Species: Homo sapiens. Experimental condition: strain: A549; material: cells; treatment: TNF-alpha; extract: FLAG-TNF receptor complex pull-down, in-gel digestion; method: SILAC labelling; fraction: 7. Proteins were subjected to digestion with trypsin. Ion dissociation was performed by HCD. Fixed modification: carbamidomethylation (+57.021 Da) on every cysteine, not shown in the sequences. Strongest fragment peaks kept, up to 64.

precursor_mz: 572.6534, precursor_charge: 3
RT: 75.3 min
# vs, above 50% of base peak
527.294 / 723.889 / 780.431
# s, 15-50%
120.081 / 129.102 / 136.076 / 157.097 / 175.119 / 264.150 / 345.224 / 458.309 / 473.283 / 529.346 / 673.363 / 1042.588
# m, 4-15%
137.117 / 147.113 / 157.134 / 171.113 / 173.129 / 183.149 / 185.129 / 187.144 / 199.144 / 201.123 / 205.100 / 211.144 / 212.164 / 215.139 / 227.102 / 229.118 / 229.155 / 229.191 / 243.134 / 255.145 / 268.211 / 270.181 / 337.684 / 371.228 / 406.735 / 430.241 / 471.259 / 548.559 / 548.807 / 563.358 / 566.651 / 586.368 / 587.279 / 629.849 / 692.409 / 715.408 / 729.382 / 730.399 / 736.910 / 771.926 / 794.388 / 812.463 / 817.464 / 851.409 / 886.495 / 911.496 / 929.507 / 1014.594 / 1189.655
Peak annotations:
y1	175.119
y4	430.241
y5	527.294
y5²⁺	264.150
y6²⁺	337.684
y11²⁺	629.849
y12²⁺	673.363
y13²⁺	723.889
y14²⁺	780.431
b2	157.097
b3	270.181
b4	371.228
b7	729.382
b9	929.507
b10	1042.588
b11	1189.655
y2-NH3	255.145
b9-H2O	911.496
a2	129.102
a10	1014.594
precursor-H2O³⁺	566.651
internal-LS-CO	173.129
internal-LT-CO	187.144
internal-LS	201.123
internal-LT	215.139
Imm-F	120.081
Suggested sequence: GVLTSDRLSLFPASPR (prob. 0.99)
Molecular formula: C76H126N22O23
Monoisotopic mass: 1714.9366 Da
Matched intensity: 61%
Bond coverage: 10 of 15
Protein match: Pleckstrin homology-like domain family A member 2 (PHLDA2, Q53GA4)
Residues: 29-44
Organism: Homo sapiens
Observed mass: 1714.938 Da
Order not fixed by the main ion series: G1-V2, D6-R7, L8-S9, A13-P15